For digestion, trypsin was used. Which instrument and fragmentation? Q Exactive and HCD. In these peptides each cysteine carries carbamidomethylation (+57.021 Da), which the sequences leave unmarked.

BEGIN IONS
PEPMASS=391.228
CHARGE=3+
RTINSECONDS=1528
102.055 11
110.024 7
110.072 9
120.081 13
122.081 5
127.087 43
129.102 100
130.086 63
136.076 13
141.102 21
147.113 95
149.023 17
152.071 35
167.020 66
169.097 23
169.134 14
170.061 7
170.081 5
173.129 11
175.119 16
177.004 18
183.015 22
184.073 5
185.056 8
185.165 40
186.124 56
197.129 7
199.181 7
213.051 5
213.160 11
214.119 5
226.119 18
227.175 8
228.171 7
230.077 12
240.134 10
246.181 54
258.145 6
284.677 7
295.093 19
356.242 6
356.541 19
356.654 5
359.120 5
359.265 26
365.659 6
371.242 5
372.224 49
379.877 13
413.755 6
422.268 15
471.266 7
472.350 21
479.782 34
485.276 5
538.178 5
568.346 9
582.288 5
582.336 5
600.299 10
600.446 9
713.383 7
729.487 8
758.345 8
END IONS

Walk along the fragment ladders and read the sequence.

Precursor: m/z 391.228; charge: 3+; neutral mass: 1170.662 Da.

For the y series, read from the C-terminus and start from water plus a proton (19.018):
y1 147.113: +128.095 = K
y2 246.181: +99.068 = V
y3 359.265: +113.084 = L/I
y4 472.350: +113.085 = L/I
y5 600.446: +128.096 = K
y6 729.487: +129.041 = E
Taking the last y ion from MH+ leaves 442.18 = an unassigned stretch

Partial sequence: [442.18 Da]EKLLVK. L = Leu or Ile.

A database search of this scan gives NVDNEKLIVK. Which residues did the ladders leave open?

Gap 442.18 -> NVDN (442.181)
Its calculated mass is 1170.661 Da, and the precursor gives 1170.662.

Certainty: confident, 99%
Peak annotations: y1 at 147.113, y2 at 246.181, y3 at 359.265, y4 at 472.350, y5 at 600.446, y6 at 729.487, y7(2+) at 422.268, y8(2+) at 479.782, b2 at 214.119, y1-18 at 129.102, y1-17 at 130.086, y2-18 at 228.171, y6-18(2+) at 356.242, y7-17(2+) at 413.755, y8-17(2+) at 471.266, a2 at 186.124, int(DNE) at 359.120, int(NEKL) at 485.276, immonium E at 102.055